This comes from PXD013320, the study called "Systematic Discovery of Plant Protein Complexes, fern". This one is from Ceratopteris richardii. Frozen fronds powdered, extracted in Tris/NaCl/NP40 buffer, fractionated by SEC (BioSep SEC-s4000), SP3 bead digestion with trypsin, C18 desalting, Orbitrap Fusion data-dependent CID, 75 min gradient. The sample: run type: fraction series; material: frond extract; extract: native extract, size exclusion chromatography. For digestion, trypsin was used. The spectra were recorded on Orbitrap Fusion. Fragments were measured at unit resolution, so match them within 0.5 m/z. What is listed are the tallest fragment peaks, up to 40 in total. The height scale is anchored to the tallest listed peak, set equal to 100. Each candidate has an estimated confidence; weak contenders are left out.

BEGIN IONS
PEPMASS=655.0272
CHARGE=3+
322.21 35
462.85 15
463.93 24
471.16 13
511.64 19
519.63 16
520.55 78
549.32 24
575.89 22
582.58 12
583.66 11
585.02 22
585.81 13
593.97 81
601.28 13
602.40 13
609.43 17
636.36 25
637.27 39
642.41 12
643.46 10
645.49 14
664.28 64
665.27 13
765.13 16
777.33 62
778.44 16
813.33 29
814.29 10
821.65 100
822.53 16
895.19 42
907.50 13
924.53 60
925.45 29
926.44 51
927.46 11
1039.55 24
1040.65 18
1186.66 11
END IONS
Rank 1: DINKQDVLLFIDNIFR - 99%
Molecular formula: C90H143N23O26; Theoretical neutral mass: 1962.0575 Da; Intensity explained: 77%
Explained peaks: 322.21: y2 +FR; 549.32: y4 +NI; 664.28: y5 +D; 777.33: y6 +I; 462.85: y7++ +F; 575.89: y9++ +LL; 471.16: b4; 813.33: b7 +QDV; 926.44: b8 +L; 463.93: b8++; 1039.55: b9 +L; 520.55: b9++; 1186.66: b10 +F; 593.97: b10++; 765.13: b13++ +IDN; 821.65: b14++ +I; 895.19: b15++ +F; 907.50: y7-NH3; 585.02: b10-H2O++; 924.53: y7 or y15++; 665.27: y5 isotope; 778.44: y6 isotope; 814.29: b7 isotope; 927.46: b8 isotope; 1040.65: b9 isotope